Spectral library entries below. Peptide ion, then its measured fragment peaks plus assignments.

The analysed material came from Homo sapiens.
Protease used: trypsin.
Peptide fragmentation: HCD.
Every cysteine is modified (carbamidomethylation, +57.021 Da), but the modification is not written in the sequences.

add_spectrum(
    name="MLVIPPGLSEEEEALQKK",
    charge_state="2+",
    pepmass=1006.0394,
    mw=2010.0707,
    msms={111.148: 27, 128.772: 15, 129.102: (122, "y1-18"), 136.250: 14, 147.113: (33, "y1"), 155.081: (16, "internal-PG"), 165.211: 18, 172.115: 129, 185.164: (80, "internal-LV-28"), 213.158: (35, "internal-LV"), 217.136: (685, "a2"), 229.099: 19, 239.150: 30, 245.131: (962, "b2"), 275.207: (47, "y2"), 283.762: 18, 299.178: 107, 316.203: (25, "a3"), 337.221: 34, 339.323: 22, 342.184: 31, 344.199: (988, "b3"), 365.216: (29, "internal-IPPG"), 429.288: 76, 441.249: 45, 587.393: 37, 677.009: 24, 710.327: 26, 729.872: 31, 769.395: (36, "y14-17(2+)"), 777.901: (999, "y14(2+)"), 845.476: (33, "y7"), 1039.450: 97, 1152.543: 32, 1190.587: (47, "y10"), 1280.589: 37, 1281.599: 38, 1360.691: (111, "y12"), 1408.679: 85, 1457.746: (140, "y13"), 1458.767: 46, 1554.798: (456, "y14")}
)
Conf.: very high